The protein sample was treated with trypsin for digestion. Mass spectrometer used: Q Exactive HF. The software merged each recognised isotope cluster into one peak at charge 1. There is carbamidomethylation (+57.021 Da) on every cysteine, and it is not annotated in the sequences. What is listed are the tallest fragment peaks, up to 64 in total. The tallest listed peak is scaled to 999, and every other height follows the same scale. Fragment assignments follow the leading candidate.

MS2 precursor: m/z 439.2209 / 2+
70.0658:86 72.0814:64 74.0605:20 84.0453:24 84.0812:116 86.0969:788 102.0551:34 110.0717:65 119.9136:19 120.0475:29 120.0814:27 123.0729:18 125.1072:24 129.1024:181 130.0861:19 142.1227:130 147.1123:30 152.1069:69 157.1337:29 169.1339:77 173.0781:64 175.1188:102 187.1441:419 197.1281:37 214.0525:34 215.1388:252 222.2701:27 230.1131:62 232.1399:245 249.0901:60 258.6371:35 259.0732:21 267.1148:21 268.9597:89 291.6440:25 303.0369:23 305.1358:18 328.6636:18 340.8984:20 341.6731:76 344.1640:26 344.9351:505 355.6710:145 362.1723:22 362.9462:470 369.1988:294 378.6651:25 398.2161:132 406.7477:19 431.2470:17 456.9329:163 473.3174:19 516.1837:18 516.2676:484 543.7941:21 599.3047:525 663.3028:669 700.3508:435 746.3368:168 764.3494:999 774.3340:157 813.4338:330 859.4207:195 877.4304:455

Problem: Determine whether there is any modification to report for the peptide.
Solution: Yes, oxidation on M3.

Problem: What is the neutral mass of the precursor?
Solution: Neutral mass = 2 × (m/z − 1.00728) = 876.427 Da.

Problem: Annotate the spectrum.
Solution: imm T (74.0605), imm L/I (86.0969), imm H (110.0717), imm F (120.0814), y1 (175.1188), a2 (187.1441), b2-H2O (197.1281), b2 (215.1388), y2 (232.1399), int(TM(+15.99)) (249.0901), y4²⁺ (258.6371), b3-H2O (344.1640), b3 (362.1723), y3 (369.1988), y4 (516.2676), y5-CH4SO (599.3047), y5 (663.3028), y6-CH4SO (700.3508), y6-H2O (746.3368), y6 (764.3494), precursor (877.4304)

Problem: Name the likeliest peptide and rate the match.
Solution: {"LTM(+15.99)FHGR": "99%"}